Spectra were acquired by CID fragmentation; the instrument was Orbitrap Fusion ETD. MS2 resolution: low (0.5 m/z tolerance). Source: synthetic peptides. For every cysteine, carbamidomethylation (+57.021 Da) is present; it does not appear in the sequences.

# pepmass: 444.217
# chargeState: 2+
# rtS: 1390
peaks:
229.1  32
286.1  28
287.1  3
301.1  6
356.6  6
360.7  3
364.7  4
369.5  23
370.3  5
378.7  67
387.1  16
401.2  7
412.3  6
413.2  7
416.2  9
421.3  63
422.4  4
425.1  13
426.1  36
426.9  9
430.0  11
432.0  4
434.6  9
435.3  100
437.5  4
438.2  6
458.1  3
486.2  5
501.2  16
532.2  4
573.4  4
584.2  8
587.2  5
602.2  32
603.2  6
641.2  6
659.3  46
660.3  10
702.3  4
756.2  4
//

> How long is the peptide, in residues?
It contains 8 residues.

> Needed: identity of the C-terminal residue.
Leucine or isoleucine, symbol L/I.

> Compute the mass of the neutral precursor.
Applying (m/z − 1.00728) × 2 yields 886.419 Da.

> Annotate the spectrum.
- y2, 229.1
- y3, 286.1
- b2, 301.1
- b7^2, 378.7
- y4, 387.1
- b3-H2O, 412.3
- b3, 430.0
- parent-H2O^2, 435.3
- y5, 458.1
- b4, 501.2
- b5-H2O, 584.2
- y6, 587.2
- b5, 602.2
- b5 iso1, 603.2
- b6-H2O, 641.2
- b6, 659.3
- b6 iso1, 660.3
- b7, 756.2

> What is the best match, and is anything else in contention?
YHEATGPL (prob. 0.99)

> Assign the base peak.
m/z 435.3, ion parent-H2O^2, the whole peptide after loss of water.

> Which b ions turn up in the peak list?
b2, b3, b4, b5, b6 and b7.

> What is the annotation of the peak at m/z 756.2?
The ion observed at m/z 756.2 is b7. It represents the first 7 residues (YHEATGP), charge 1+.